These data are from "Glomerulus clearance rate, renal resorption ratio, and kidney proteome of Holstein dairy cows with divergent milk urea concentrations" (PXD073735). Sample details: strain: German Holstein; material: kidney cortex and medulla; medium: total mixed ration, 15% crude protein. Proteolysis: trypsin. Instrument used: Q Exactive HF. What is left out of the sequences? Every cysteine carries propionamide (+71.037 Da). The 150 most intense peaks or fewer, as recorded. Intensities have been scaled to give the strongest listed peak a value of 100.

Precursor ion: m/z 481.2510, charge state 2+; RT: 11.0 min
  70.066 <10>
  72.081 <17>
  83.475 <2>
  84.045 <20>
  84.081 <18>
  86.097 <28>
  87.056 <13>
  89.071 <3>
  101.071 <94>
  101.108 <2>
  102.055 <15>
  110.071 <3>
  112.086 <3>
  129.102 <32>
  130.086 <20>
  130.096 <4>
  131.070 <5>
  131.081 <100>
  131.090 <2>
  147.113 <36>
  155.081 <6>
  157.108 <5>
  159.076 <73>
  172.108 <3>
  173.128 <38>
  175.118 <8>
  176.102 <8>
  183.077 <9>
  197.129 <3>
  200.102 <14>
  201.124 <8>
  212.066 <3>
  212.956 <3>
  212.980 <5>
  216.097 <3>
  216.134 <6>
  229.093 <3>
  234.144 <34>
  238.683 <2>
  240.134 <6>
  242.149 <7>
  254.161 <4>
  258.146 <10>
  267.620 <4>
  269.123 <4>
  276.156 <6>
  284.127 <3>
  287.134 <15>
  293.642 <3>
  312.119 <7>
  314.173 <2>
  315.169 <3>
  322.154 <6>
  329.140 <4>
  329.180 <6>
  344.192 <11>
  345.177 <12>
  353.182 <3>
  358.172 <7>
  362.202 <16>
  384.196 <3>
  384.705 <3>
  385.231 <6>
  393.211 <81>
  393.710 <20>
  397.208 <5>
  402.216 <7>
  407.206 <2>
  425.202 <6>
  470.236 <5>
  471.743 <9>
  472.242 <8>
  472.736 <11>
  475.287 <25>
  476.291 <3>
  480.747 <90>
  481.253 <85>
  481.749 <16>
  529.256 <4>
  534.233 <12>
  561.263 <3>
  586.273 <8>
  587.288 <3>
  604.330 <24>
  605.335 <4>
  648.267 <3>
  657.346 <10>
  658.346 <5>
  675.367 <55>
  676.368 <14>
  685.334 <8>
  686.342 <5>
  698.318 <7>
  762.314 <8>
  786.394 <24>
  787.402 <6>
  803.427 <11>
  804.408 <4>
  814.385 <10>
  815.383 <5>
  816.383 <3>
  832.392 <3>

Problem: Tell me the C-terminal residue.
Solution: It is lysine (K).

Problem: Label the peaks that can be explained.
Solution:
ion	m/z
Imm-E-H2O	84.045
Imm-K-NH3	84.081
Imm-L/I	86.097
Imm-Q	101.071
Imm-K	101.108
Imm-E	102.055
y1-H2O	129.102
y1-NH3	130.086
a2	131.081
y1	147.113
b2	159.076
internal AQ-CO	172.108
internal AQ	200.102
internal QS	216.097
y2-H2O	216.134
y2	234.144
internal LQ	242.149
b3-H2O	269.123
b3	287.134
internal AEL	314.173
y6-H2O^2+	329.180
y3-H2O	344.192
y3-NH3	345.177
b4	358.172
y3	362.202
y7-H2O^2+	393.211
y7-H2O^2+ 13C	393.710
y7^2+	402.216
precursor-NH3^2+	472.736
y4	475.287
y4 13C	476.291
precursor^2+	481.253
y5	604.330
y5 13C	605.335
y6	675.367
y6 13C	676.368
y7-NH3	786.394
y7-NH3 13C	787.402
y7	803.427

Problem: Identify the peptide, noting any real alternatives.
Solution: SAQAELQSK (very high, 99%)